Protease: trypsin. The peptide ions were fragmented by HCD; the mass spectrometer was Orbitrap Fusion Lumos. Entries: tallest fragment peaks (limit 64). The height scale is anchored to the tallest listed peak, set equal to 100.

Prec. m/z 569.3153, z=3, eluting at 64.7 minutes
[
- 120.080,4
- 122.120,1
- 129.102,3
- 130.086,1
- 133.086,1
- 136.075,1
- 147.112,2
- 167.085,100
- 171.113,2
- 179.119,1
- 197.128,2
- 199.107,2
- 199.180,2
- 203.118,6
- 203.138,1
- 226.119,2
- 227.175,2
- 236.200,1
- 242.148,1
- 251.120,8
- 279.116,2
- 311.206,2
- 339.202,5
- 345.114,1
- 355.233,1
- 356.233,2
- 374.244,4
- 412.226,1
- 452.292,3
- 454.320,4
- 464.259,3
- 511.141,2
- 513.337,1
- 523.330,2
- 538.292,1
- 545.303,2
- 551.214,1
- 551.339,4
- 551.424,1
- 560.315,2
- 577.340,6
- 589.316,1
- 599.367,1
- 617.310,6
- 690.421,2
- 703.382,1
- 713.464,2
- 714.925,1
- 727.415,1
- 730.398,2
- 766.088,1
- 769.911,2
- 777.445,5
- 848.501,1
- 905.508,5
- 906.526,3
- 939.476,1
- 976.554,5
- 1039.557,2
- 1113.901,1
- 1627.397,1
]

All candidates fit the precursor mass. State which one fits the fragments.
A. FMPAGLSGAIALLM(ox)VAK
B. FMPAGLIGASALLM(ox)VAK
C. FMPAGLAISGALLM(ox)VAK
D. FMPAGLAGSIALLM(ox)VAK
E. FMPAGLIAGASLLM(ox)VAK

E (FMPAGLIAGASLLM(ox)VAK).

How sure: 99%
Peak labels:
147.112  y1
464.259  y4
577.340  y5
690.421  y6
777.445  y7
848.501  y8
905.508  y9
976.554  y10
279.116  b2
617.310  b6
730.398  b7
129.102  y1-H2O
130.086  y1-NH3
513.337  y5-CH4SO
560.315  y5-NH3
251.120  a2
589.316  a6
226.119  internal PAG
339.202  internal PAGL
355.233  internal AGLI
120.080  Imm-F